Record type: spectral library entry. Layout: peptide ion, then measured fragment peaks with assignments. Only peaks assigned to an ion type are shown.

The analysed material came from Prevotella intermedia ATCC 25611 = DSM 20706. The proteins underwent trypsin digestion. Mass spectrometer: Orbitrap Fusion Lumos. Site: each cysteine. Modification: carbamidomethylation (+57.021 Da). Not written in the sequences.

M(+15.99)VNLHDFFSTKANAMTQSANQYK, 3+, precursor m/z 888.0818
110.071 30 imm. H
120.080 20 imm. F
129.102 100 y1-18
130.086 22 y1-17
136.075 45 imm. Y
147.112 21 y1
216.098 15 internal QS
219.116 44 a2
225.099 13 internal HD-28
230.149 11 internal TK
247.110 22 b2
253.092 11 internal HD
297.155 19 b3-64
310.176 34 y2
361.154 37 b3
474.238 15 b4
480.221 16 internal NLHD
552.276 18 y4
611.299 17 b5
704.343 12 b12^2
710.347 38 y6
726.322 15 b6
838.401 15 y7
866.755 14 precursor-64^3
873.394 14 b7
882.413 13 precursor-17^3
939.453 55 y8
968.956 13 y17^2
1020.460 32 b8
1026.480 16 y18^2
1070.492 50 y9
1089.483 12 b9-18
1107.496 12 b9
1141.533 27 y10
1190.527 17 b10-18
1255.574 31 y11
1326.610 35 y12
Reliability: 99%

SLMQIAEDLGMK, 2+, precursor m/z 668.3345
104.052 28 imm. M
129.102 10 y1-18
147.113 5 y1
173.128 44 a2
201.123 40 b2
260.106 38 internal MQ
332.164 8 b3
335.174 13 y3
448.258 18 y4
460.221 10 b4
493.753 11 y9-18^2
556.278 5 b5-17
563.286 14 y5
573.306 8 b5
692.329 18 y6
763.369 100 y7
876.449 63 y8
987.481 27 y9-17
1004.507 34 y9
1135.547 24 y10
Reliability: 99%

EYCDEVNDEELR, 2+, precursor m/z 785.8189
133.043 40 imm. C(cam)
136.075 13 imm. Y
175.119 15 y1
245.077 8 internal DE
265.118 50 a2
275.103 17 b2-18
276.065 25 internal CD
288.203 19 y2
293.113 7 b2
374.120 2 internal DEE
387.097 5 internal CDE-18
405.107 25 internal CDE
417.246 11 y3
435.133 28 b3-18
453.144 6 b3
504.174 3 internal CDEV
528.278 3 y4-18
546.288 26 y4
550.160 19 b4-18
568.170 4 b4
630.765 2 y10-18^2
639.765 3 y10^2
661.315 24 y5
679.202 5 b5-18
697.213 3 b5
757.346 2 y6-18
758.332 13 y6-17
775.357 100 y6
856.418 2 y7-18
857.398 3 y7-17
874.425 70 y7
985.456 10 y8-18
1003.467 36 y8
1100.485 3 y9-18
1101.472 6 y9-17
1118.494 71 y9
1261.502 7 y10-17
1278.524 46 y10
Reliability: 99%